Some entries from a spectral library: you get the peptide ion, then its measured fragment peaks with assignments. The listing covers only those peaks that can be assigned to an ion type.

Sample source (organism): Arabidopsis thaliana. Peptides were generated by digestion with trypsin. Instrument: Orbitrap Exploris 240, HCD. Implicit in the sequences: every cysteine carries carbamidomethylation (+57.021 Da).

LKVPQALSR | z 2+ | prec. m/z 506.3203
157.134 11 internal AL-CO
175.120 8 y1
185.129 8 internal AL
225.160 2 b2-NH3
226.119 2 internal PQ
228.171 2 internal KV
242.187 35 b2
262.153 2 y2
297.156 2 internal PQA
313.261 2 a3
323.246 7 b3-H2O
324.226 2 b3-NH3
327.682 1 y6-NH3 2+
336.196 17 y6 2+
341.256 25 b3
385.731 3 y7 2+
446.274 3 y4
449.780 3 y8 2+
574.334 3 y5
654.363 2 y6-NH3
671.385 100 y6
770.456 33 y7
Confidence: 99%

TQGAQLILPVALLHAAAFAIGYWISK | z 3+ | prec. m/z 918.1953
110.072 25 Imm-H
120.081 79 Imm-F
129.103 23 y1-H2O
136.076 87 Imm-Y
143.119 23 internal VA-CO
147.114 12 y1
159.092 100 Imm-W
171.113 17 internal VA
183.151 16 internal LP-CO
199.181 13 internal LI-CO
201.125 13 internal IS
211.145 16 internal LP
212.105 13 b2-H2O
227.176 13 internal LI
230.114 67 b2
234.147 16 y2
242.150 17 internal QL
257.125 30 internal QGA
268.168 18 internal PVA
287.136 44 b3
358.174 14 b4
370.211 20 internal GAQL
381.252 14 internal LPVA
533.309 15 y4
581.307 15 b6-H2O
599.316 16 b6
753.402 14 y6
904.525 15 b9-H2O
964.541 36 y18 2+
965.048 46 y18 2+ 13C
1021.077 25 y19 2+
1077.631 15 y20 2+
1226.647 18 y11
1297.703 19 y12
1434.765 18 y13
1928.063 15 y18
Confidence: 99%

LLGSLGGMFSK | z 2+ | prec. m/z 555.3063
120.081 94 Imm-F
129.103 100 y1-H2O
130.087 7 y1-NH3
147.113 14 y1
199.181 32 a2
227.176 12 b2
284.200 3 b3
626.299 6 y6
739.378 3 y7
883.439 17 y9
963.512 3 b10
Confidence: 99%